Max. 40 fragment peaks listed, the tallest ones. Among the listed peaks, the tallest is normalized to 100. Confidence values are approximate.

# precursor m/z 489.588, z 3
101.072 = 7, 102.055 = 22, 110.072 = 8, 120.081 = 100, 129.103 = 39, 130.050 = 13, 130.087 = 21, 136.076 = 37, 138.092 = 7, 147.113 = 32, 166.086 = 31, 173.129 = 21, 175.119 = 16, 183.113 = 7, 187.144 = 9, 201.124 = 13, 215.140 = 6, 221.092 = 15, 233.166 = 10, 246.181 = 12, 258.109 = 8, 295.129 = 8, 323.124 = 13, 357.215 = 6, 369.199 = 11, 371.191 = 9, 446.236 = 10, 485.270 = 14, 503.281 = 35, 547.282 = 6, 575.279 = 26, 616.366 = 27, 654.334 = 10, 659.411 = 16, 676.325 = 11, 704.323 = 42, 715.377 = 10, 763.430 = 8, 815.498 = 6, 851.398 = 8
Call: SRTTEEFLEQVK [very strong, 99%]
Monoisotopic mass: 1465.7413 Da
Share of listed intensity explained: 63%
Measured neutral mass: 1465.742 Da
Assignments: imm(Q) at 101.072; imm(E) at 102.055; imm(F) at 120.081; y1-H2O at 129.103; y1-NH3 at 130.087; y1 at 147.113; y2 at 246.181; int(EQ) at 258.109; y3-NH3 at 357.215; int(LEQ) at 371.191; b4 at 446.236; y4-H2O at 485.270; y4 at 503.281; a5 at 547.282; b5 at 575.279; y5 at 616.366; a6 at 676.325; b6 at 704.323; y6 at 763.430; b7 at 851.398

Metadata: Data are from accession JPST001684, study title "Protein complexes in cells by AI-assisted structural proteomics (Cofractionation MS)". Biological source: Bacillus subtilis subsp. subtilis str. 168. Sample details: strain: 168. Protease used: trypsin. MS used: Q Exactive.